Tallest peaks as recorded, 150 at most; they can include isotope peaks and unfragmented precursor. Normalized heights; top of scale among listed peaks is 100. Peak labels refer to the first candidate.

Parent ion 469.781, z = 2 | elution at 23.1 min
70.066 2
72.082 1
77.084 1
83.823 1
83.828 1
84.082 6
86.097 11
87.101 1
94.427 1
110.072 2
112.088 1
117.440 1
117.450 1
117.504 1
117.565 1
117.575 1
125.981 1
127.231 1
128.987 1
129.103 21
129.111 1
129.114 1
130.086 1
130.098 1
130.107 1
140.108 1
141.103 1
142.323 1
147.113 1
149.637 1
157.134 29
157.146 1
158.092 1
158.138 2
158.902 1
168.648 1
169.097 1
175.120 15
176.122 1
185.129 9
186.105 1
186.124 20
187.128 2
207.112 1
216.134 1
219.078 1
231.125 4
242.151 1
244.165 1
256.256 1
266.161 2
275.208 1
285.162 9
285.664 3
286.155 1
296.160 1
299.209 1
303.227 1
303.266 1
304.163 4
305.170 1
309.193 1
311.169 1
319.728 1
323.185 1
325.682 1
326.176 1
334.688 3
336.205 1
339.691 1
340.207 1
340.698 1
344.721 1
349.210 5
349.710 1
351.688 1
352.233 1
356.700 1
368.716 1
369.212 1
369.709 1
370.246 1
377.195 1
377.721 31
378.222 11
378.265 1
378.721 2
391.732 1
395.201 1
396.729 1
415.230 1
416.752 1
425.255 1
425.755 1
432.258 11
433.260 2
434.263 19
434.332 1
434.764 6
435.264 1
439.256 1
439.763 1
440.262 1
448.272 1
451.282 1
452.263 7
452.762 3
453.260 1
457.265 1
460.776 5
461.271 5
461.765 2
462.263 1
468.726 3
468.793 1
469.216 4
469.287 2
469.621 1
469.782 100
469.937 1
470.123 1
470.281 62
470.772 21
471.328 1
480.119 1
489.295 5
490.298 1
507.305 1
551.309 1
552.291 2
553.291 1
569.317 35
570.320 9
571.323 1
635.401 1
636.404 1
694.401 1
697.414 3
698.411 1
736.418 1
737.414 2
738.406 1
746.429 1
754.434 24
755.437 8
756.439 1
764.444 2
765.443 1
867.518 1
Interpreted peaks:
- y1, 175.120
- y2, 304.163
- y3, 432.258
- y4, 569.317
- y4++, 285.162
- y5, 697.414
- y5++, 349.210
- y6, 754.434
- y6++, 377.721
- y7, 867.518
- y7++, 434.263
- b2, 185.129
- b3, 242.151
- b4, 370.246
- b5, 507.305
- b6, 635.401
- b7, 764.444
- y1-NH3, 158.092
- y2-H2O, 286.155
- y3-NH3, 415.230
- y4-H2O, 551.309
- y4-NH3, 552.291
- y5-H2O++, 340.207
- y5-NH3++, 340.698
- y6-H2O, 736.418
- y6-NH3, 737.414
- y6-H2O++, 368.716
- y7-H2O++, 425.255
- b4-H2O, 352.233
- b5-H2O, 489.295
- b7-H2O, 746.429
- a2, 157.134
- precursor-H2O++, 460.776
- precursor-NH3++, 461.271
- precursor++, 469.782
- internal GK, 186.124
- internal KH, 266.161
- internal LGK, 299.209
- internal GKH, 323.185
- internal GKHK, 451.282
- imm(K-NH3), 84.082
- imm(L/I), 86.097
- imm(H), 110.072
- imm(R-NH3), 112.088
- imm(R), 129.114
- imm(L/I) isotope, 87.101
- a2 isotope, 158.138
- y1 isotope, 176.122
- internal GK isotope, 187.128
- y4++ isotope, 285.664
- y5++ isotope, 349.710
- y6++ isotope, 378.222
- y6++ 2nd isotope, 378.721
- y7-H2O++ isotope, 425.755
- y3 isotope, 433.260
- y7++ isotope, 434.764
- y7++ 2nd isotope, 435.264
- precursor++ isotope, 470.281
- b5-H2O isotope, 490.298
- y4-NH3 isotope, 553.291
- y4 isotope, 570.320
- y4 2nd isotope, 571.323
- b6 isotope, 636.404
- y5 isotope, 698.411
- y6 isotope, 755.437
- y6 2nd isotope, 756.439
- b7 isotope, 765.443
Call: ALGKHKER
Posterior probability: 0.99
Mods: none | Calculated mass: 937.5457 Da | Backbone bonds with an ion: 7 of 7 | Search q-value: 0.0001 | Observed mass: 937.547 Da | Order not shown by the fragments: none

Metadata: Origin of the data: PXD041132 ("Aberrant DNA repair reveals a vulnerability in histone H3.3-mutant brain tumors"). The sample was obtained from Homo sapiens. Sample details: strain: U2OS; material: cells (histone gel bands from total extract). Cleaved with trypsin. For these measurements the instrument was Q Exactive HF and fragmentation was done by HCD.